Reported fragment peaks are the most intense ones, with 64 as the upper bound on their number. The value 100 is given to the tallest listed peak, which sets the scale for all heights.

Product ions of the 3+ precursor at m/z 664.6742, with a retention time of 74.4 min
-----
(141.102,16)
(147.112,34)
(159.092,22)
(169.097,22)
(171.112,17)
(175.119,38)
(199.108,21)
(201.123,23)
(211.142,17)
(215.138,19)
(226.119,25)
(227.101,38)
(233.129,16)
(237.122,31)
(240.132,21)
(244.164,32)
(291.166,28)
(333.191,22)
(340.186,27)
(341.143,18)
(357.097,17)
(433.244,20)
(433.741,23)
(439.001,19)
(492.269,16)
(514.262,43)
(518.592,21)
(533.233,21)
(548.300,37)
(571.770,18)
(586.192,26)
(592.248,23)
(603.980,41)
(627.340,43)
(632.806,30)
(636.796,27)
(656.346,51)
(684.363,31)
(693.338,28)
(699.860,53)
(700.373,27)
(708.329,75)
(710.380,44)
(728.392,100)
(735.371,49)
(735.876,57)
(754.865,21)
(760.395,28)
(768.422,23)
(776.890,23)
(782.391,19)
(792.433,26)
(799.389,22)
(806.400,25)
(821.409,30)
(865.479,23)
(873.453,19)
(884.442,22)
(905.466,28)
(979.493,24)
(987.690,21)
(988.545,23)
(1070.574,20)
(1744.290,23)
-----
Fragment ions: b6 at 728.392, y7 at 708.329, b6-H2O at 710.380, b5 at 627.340, b4 at 514.262, y6 at 548.300, y1 at 147.112, y8 at 821.409, y13++ at 632.806, y3 at 291.166, y10 at 979.493
Candidates, best first: {"RDLELTPTSGTLC[Carbamidomethyl]GSLSGK": "99%"}
Formula: C82H142N24O31S; Precursor mass error: +0.7 ppm; Explained intensity: 26%; Bond coverage: 9 of 18; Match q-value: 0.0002; Protein: MAGUK p55 subfamily member 2 (Mpp2, Q9WV34); Protein positions: 298-316; Taxon: Mus musculus; Stretches of unproven order: R1-E4, P7-S9, G10-T11, G14-L16, S17-G18

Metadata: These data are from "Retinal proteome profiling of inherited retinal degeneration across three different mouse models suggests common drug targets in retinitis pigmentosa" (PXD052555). Source species: Mus musculus. Conditions of this sample: material: retina; genotype: Pde6b rd10 homozygous; health: retinitis pigmentosa model; time: postnatal day 38; setting: dark rearing to postnatal day 28, then cyclic light rearing for 9 days; sex: male. The digesting enzyme was trypsin. Fragment spectra were generated by HCD and measured on Q Exactive.